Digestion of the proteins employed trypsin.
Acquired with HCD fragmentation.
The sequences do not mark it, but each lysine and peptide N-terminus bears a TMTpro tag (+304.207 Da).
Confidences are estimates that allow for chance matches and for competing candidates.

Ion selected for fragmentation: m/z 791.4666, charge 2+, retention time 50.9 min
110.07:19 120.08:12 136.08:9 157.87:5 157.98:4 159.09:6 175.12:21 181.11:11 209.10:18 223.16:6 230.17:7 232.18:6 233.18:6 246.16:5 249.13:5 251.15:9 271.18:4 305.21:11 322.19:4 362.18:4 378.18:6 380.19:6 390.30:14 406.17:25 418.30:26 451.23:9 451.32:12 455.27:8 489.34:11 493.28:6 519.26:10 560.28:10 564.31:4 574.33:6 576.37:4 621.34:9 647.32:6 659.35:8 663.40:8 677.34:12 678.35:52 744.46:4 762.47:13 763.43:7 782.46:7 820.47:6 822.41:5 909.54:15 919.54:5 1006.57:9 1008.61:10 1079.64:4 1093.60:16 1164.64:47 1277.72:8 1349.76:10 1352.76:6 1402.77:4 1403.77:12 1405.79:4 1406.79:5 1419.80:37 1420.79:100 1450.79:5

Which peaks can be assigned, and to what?
120.08 [imm(F)], 175.12 [y1], 271.18 [y2-NH3], 305.21 [intact tag], 390.30 [a1], 418.30 [b1], 489.34 [b2], 574.33 [y5], 576.37 [b3], 663.40 [b4], 744.46 [b5-H2O], 762.47 [b5], 782.46 [precursor-H2O^2+], 820.47 [y7], 909.54 [b6], 919.54 [y8], 1006.57 [y9], 1008.61 [b7], 1079.64 [b8], 1093.60 [y10], 1164.64 [y11]

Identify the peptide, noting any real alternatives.
IASSVFVASQLR
Probability correct: 99%
Not ruled out: -

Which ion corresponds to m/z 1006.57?
m/z 1006.57 is identified as y9, representing the last 9 residues (SVFVASQLR), charge 1+.

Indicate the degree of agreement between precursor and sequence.
The expected m/z is 791.4678, making the error -1.5 ppm.

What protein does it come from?
Propionyl-CoA carboxylase alpha chain, mitochondrial (Pcca, Q91ZA3), residues 524 to 535.

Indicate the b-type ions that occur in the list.
b1, b2, b3, b4, b5, b6, b7 and b8.